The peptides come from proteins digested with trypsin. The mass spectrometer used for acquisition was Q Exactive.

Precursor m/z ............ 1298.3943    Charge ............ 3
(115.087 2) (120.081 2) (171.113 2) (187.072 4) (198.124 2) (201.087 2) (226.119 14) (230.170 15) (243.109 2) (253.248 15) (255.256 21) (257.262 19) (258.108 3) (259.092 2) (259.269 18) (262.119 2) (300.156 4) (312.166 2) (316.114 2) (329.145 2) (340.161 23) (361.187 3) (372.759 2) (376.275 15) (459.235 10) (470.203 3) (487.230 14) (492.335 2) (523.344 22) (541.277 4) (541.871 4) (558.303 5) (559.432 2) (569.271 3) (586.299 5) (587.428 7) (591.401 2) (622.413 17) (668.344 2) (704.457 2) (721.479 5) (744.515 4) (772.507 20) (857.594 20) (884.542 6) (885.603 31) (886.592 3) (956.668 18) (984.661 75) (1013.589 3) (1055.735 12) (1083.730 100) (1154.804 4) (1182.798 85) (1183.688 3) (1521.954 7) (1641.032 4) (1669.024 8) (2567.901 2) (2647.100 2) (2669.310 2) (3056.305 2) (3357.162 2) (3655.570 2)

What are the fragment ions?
{"120.081": "imm. F", "171.113": "int(VA)", "187.072": "int(GE)", "198.124": "int(PQ-CO)", "201.087": "int(AE)", "226.119": "int(PQ)", "230.170": "intact tag", "243.109": "int(QN)", "258.108": "int(EQ)", "259.092": "int(EE)", "262.119": "int(NF)", "300.156": "int(VAE)", "316.114": "int(GEE)", "329.145": "int(AEQ)", "340.161": "int(PQN)", "361.187": "int(NFV)", "376.275": "y1", "487.230": "int(PQNF)", "523.344": "y2", "559.432": "a1", "586.299": "int(PQNFV)", "587.428": "b1", "622.413": "y3", "704.457": "b9^2", "721.479": "y4", "744.515": "a3", "772.507": "b3", "884.542": "y5", "956.668": "a5", "984.661": "b5", "1013.589": "y6", "1055.735": "a6", "1083.730": "b6", "1154.804": "a7", "1182.798": "b7", "1183.688": "y8", "1521.954": "b10", "1641.032": "a11", "1669.024": "b11"}

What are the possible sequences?
(tmt)-K(tmt)GQLVVVPQNFVVAEQAGEEEGLEYVVFK(tmt)
Posterior probability: 99%

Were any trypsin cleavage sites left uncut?
The peptide has 1, after K1.

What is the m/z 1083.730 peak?
The peak at m/z 1083.730 is b6: the first 6 residues (KGQLVV), charge 1+.

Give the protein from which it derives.
Legumin J (LEGJ, P05692, Pisum sativum), residues 420 to 448 (other genes whose proteins hold it: 3).